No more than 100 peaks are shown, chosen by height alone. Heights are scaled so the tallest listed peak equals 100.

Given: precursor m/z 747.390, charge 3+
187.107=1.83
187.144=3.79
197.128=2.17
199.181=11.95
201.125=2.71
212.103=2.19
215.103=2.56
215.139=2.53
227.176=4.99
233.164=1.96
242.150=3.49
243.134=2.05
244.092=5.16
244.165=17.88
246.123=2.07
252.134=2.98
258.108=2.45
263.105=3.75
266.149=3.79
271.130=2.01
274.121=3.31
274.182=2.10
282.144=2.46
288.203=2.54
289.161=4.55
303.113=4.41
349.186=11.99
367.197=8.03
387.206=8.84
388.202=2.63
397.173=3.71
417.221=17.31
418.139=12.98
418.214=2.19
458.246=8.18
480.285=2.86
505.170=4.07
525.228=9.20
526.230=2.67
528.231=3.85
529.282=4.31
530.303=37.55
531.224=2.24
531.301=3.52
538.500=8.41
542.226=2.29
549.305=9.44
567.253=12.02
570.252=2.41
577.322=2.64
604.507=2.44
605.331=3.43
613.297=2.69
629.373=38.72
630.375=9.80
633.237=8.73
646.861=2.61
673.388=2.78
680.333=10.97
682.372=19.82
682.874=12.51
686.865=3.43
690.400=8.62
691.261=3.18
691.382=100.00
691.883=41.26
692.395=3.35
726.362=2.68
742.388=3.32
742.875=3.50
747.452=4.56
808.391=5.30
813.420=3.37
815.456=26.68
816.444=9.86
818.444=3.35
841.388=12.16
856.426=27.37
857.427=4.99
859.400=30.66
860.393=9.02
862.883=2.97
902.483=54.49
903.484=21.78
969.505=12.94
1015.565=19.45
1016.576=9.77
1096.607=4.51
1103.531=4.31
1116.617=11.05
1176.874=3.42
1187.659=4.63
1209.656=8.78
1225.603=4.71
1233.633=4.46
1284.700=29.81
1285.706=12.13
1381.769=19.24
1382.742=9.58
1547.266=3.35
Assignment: LLC(+57.02)AADSQPPATLSWVLQNR, probability 99%
PTMs: carbamidomethylation on C3
From protein: Sialic acid-binding Ig-like lectin 10 (SIGLEC10, Q96LC7)
Peak identities:
187.14	internal-TL-CO
197.13	internal-TL-H2O
199.18	a2
201.13	internal-LS
215.14	internal-TL
227.18	b2
242.15	internal-LQ
258.11	internal-AAD
266.15	internal-PPA
274.12	internal-LC(+57.02)
289.16	y2
303.11	internal-C(+57.02)AA
367.20	internal-PPAT
387.21	b3
417.22	y3
418.14	internal-C(+57.02)AAD
458.25	b4
480.29	internal-PPATL
529.28	b5
530.30	y4
531.30	y4 M+1
629.37	y5
630.38	y5 M+1
682.37	y12-H2O 2+
682.87	y12-H2O 2+ M+1
691.38	y12 2+
691.88	y12 2+ M+1
815.46	y6
841.39	b8-H2O
859.40	b8
902.48	y7
903.48	y7 M+1
1015.57	y8
1016.58	y8 M+1
1116.62	y9
1187.66	y10
1225.60	b12
1284.70	y11
1285.71	y11 M+1
1381.77	y12

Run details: Organism(s): Homo sapiens. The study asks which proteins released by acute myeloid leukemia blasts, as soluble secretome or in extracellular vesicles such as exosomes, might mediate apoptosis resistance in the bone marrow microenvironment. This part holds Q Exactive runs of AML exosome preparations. Recorded for this sample: material: exosomes (extracellular vesicles) from AML blasts; clinical group: acute myeloid leukemia; method: LC-MS/MS, Q Exactive. Proteins were digested with trypsin. Frag. method: HCD.